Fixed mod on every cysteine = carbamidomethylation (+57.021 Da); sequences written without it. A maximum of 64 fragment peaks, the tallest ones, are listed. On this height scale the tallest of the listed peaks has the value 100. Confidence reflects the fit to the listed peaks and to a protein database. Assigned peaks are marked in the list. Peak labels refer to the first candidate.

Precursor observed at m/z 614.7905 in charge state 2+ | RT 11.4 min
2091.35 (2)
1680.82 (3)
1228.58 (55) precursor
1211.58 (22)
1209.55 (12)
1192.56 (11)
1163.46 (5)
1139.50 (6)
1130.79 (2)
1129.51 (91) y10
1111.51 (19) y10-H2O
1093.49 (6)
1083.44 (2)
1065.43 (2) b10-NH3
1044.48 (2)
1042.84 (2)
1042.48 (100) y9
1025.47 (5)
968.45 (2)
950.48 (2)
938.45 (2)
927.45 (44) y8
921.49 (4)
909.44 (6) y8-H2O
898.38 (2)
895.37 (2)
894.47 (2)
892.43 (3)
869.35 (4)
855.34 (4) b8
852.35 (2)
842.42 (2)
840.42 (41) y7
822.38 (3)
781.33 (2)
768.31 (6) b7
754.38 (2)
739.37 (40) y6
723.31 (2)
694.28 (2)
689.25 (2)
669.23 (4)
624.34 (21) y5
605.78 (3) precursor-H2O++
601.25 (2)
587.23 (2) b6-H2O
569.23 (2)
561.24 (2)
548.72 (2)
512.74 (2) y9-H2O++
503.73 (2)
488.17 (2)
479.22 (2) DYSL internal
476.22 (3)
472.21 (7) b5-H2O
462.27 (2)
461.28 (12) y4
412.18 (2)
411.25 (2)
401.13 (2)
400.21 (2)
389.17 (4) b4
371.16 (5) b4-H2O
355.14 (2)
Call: VSDSTDYSLNK (confidence 99%)
Share of listed intensity explained: 76%
Precursor neutral mass: 1227.566 Da
Order not fixed by the main ion series: L9-K11

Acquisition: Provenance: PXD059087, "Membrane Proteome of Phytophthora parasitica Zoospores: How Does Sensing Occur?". Sampled organism(s): Phytophthora nicotianae. Conditions of this sample: material: zoospore flagella membrane fraction; time: zoospore stage; medium: V8 liquid medium, then 2% water agar for 7 days, zoospores released in water; extract: membrane-enriched (Mem-PER), SDS-PAGE gel band in-gel tryptic digest. The digest was prepared with trypsin. For these measurements the instrument was timsTOF Pro.